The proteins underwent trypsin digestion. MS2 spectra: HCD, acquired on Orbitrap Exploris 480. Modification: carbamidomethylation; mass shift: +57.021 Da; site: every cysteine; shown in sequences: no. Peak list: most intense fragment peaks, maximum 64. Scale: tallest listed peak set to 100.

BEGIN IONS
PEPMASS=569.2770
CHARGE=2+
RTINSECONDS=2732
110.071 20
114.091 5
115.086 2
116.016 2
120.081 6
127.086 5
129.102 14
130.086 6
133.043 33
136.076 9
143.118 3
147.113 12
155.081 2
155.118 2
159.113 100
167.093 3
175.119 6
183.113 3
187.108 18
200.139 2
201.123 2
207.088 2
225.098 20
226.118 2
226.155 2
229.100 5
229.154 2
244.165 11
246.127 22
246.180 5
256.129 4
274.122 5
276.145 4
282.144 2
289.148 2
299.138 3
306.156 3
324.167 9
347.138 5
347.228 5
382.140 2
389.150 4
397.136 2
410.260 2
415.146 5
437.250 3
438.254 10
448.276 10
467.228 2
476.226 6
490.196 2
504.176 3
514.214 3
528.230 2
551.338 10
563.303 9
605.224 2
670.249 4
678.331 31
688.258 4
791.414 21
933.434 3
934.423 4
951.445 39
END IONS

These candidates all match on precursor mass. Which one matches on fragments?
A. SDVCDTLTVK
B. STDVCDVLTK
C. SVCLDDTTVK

Choice C, SVCLDDTTVK. b and y ions matched to peaks: 3 for A, 1 for B and 11 for C.

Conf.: 99%
Annotated peaks: 129.102 is y1-H2O, 130.086 is y1-NH3, 133.043 is Imm-C(cam), 147.113 is y1, 159.113 is a2, 183.113 is internal-TV-H2O, 187.108 is b2, 201.123 is internal-TV, 229.154 is y2-NH3, 246.127 is internal-CL-CO, 246.180 is y2, 274.122 is internal-CL, 347.138 is b3, 347.228 is y3, 389.150 is internal-CLD, 448.276 is y4, 476.226 is y8++, 504.176 is internal-CLDD, 563.303 is y5, 678.331 is y6, 791.414 is y7, 933.434 is y8-H2O, 934.423 is y8-NH3, 951.445 is y8